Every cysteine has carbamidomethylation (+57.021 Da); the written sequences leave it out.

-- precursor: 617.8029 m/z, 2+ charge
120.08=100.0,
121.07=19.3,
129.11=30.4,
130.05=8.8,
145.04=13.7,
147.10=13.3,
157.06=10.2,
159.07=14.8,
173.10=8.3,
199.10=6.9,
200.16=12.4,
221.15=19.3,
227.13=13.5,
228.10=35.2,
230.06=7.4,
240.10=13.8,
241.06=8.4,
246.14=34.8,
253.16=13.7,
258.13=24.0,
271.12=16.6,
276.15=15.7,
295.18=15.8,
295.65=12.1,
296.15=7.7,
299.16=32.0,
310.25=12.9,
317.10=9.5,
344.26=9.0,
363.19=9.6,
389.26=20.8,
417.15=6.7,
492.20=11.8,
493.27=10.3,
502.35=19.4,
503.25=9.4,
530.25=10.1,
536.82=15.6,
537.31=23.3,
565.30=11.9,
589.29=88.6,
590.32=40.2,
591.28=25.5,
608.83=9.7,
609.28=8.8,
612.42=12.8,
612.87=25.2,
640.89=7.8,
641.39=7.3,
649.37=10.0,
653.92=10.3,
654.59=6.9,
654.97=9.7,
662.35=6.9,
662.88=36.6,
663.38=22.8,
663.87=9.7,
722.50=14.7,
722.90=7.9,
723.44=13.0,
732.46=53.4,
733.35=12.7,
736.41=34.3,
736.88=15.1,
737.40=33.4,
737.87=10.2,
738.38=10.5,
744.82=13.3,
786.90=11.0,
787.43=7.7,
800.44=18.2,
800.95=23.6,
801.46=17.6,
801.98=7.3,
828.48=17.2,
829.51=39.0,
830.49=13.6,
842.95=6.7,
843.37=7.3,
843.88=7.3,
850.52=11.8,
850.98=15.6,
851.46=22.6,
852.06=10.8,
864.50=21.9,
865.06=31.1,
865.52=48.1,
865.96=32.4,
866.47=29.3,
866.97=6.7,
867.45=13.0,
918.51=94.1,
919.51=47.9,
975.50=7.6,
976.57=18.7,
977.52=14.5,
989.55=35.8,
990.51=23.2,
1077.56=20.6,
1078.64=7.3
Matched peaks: 147.10 = y1 | 276.15 = y2 | 389.26 = y3 | 502.35 = y4 | 732.46 = y6 | 918.51 = y7 | 989.55 = y8 | 145.04 = b2 | 246.14 = b3 | 317.10 = b4 | 129.11 = y1-H2O | 228.10 = b3-H2O | 299.16 = b4-H2O | 828.48 = b8-H2O | 608.83 = parent-H2O^2 | 159.07 = imm W | 919.51 = y7+i | 990.51 = y8+i
Proposed peptides:
1. SGTAWDDLLEK 99%
Elemental formula: C54H83N13O20
Monoisotopic mass: 1233.5877 Da
Matched intensity: 27%
Bonds covered: 8 of 10
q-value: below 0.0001
From protein: Flavodoxin (Nmar_1356, A9A2L3)
Position in protein: 67-77
Protein's organism: Nitrosopumilus maritimus
Measured neutral mass: 1233.591 Da
Residues the ladder does not order: S1-G2

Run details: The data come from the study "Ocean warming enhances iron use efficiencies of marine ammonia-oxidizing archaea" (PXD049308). Source species: Nitrosopumilus maritimus SCM1. Conditions of this sample: strain: SCM1; material: whole cells; medium: trace metal clean medium with 1 mM ammonia. Cleavage enzyme: trypsin. Analysis was carried out on Orbitrap Fusion. Expect fragment mass errors of up to 0.5 m/z.